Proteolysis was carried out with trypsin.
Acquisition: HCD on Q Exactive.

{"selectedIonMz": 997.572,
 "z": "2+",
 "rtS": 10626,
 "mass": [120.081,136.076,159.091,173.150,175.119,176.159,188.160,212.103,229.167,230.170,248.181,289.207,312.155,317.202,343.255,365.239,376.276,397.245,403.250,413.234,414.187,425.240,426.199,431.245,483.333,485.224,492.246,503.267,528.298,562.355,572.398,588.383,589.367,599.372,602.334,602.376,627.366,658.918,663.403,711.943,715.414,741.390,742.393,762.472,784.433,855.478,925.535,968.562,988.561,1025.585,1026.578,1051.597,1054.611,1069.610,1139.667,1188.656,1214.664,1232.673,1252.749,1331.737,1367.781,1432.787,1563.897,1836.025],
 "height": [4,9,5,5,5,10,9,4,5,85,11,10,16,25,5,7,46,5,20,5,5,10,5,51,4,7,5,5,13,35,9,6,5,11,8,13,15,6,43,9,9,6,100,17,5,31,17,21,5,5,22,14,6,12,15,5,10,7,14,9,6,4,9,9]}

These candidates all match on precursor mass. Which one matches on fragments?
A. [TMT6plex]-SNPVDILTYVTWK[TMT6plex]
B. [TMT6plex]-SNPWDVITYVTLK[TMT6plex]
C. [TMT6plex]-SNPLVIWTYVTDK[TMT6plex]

[TMT6plex]-SNPVDILTYVTWK[TMT6plex], listed as A.

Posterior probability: 99%
Peak identities: 376.276 y1 +K[TMT6plex] | 562.355 y2 +W | 663.403 y3 +T | 762.472 y4 +V | 925.535 y5 +Y | 1026.578 y6 +T | 1139.667 y7 +L | 1252.749 y8 +I | 1367.781 y9 +D | 1563.897 y11 +PV | 317.202 b1 +[TMT6plex]-S | 431.245 b2 +N | 528.298 b3 +P | 627.366 b4 +V | 742.393 b5 +D | 855.478 b6 +I | 968.562 b7 +L | 1069.610 b8 +T | 1232.673 b9 +Y | 1331.737 b10 +V | 1432.787 b11 +T | 413.234 b2-H2O | 1051.597 b8-H2O | 1214.664 b9-H2O | 289.207 a1 | 403.250 a2 | 599.372 a4 | 988.561 prec-H2O++ | 212.103 int(NP) | 312.155 int(PVD) | 425.240 int(PVDI) | 426.199 int(NPVD) | 136.076 imm. Y | 159.091 imm. W | 230.170 tag ion